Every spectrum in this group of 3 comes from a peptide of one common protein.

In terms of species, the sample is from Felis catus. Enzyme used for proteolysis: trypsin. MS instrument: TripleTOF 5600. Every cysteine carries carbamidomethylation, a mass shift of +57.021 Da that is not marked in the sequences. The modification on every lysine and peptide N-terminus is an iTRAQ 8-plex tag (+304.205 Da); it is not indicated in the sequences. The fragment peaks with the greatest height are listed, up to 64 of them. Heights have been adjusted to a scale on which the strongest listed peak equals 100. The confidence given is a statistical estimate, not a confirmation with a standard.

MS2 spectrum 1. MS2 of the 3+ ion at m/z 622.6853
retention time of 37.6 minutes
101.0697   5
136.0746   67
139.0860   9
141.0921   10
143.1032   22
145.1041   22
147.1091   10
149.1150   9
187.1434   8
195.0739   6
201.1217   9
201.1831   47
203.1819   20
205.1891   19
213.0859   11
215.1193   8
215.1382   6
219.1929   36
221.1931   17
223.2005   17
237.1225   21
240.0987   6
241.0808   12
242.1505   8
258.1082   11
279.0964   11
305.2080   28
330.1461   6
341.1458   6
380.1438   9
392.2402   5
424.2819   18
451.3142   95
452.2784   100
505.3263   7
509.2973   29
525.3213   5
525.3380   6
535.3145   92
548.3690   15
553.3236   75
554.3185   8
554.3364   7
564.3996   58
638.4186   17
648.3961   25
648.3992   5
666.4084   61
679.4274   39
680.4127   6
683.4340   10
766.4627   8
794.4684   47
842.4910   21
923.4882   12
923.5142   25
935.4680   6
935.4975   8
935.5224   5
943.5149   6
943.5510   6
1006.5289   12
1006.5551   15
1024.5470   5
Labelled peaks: 101.0697 (imm(Q)); 136.0746 (imm(Y)); 187.1434 (internal TL-CO); 215.1382 (internal TL); 240.0987 (internal QE-H2O); 242.1505 (internal LQ); 258.1082 (internal QE); 279.0964 (internal YD); 380.1438 (internal TYD); 424.2819 (a1); 451.3142 (y1); 452.2784 (b1); 525.3380 (a2); 535.3145 (b2-H2O); 553.3236 (b2); 564.3996 (y2); 638.4186 (a3); 648.3992 (b3-H2O); 666.4084 (b3); 679.4274 (y3); 794.4684 (b4); 842.4910 (y4); 923.5142 (b5); 943.5510 (y5); 1006.5551 (b6-H2O); 1024.5470 (b6)
Peptide call: FTLQETYDLK (prob. 0.99)

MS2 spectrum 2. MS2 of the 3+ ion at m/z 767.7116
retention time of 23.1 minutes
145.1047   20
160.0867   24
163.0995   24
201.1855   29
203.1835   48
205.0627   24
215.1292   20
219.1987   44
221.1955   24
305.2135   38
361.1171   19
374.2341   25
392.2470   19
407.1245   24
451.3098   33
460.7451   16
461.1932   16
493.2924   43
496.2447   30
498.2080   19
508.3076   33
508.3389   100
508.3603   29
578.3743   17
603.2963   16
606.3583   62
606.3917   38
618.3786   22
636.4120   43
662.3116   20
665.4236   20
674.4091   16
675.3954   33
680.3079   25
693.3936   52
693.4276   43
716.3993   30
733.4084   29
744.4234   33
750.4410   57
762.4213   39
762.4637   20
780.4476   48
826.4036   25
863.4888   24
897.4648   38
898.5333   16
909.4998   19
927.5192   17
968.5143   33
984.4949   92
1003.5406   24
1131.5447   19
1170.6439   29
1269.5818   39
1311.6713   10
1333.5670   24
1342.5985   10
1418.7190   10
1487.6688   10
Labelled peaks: 305.2135 (whole tag); 392.2470 (b1); 407.1245 (internal GM[Oxidation]SD); 451.3098 (y1); 493.2924 (b2); 508.3389 (y2); 578.3743 (a3); 675.3954 (b4-H2O); 733.4084 (y4-NH3); 750.4410 (y4); 762.4213 (b5-H2O); 780.4476 (b5); 984.4949 (b7); 1131.5447 (b8); 1333.5670 (b10)
Peptide call: STLSSM[Oxidation]GM[Oxidation]SDAFNQGK (prob. 0.99)

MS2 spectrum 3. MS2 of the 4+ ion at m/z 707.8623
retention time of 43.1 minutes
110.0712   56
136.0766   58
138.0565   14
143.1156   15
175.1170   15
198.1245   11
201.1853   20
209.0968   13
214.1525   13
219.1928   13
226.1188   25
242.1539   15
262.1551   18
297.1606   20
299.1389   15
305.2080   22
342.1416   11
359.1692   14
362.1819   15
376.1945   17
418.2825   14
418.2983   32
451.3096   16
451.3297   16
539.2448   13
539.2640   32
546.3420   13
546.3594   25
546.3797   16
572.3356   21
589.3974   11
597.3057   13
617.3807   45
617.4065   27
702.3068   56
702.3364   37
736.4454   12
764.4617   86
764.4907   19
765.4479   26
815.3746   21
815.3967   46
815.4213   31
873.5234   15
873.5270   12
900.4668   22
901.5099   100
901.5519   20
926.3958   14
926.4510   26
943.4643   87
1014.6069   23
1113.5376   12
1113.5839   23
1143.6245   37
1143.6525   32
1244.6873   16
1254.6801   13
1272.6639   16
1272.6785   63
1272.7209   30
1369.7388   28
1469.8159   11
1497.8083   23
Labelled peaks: 110.0712 (imm(H)); 136.0766 (imm(Y)); 175.1170 (y1); 198.1245 (internal PQ-CO); 226.1188 (internal PQ); 262.1551 (y2); 359.1692 (y3-NH3); 376.1945 (y3); 418.2983 (b1); 539.2640 (y4); 546.3594 (b2); 572.3356 (b7^2); 589.3974 (a3); 617.3807 (b3); 702.3068 (y5); 764.4617 (b4); 815.3967 (y6); 873.5270 (a5); 901.5099 (b5); 926.4510 (y7-NH3); 943.4643 (y7); 1014.6069 (b6); 1113.5839 (y9); 1143.6525 (b7); 1254.6801 (b8-H2O); 1272.6785 (b8); 1369.7388 (b9); 1469.8159 (a10); 1497.8083 (b10)
Peptide call: LQAFHIEEPQAM[Oxidation]GLQLYYNSR (prob. 0.99)

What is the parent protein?
Serpin B10 (SERPINB10, A0ABI7X796).

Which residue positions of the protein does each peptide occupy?
LQAFHIEEPQAMGLQLYYNSR (225-245), FTLQETYDLK (293-302), STLSSMGMSDAFNQGK (303-318).

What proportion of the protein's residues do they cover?
Together they cover 47 out of 396 residues (12%).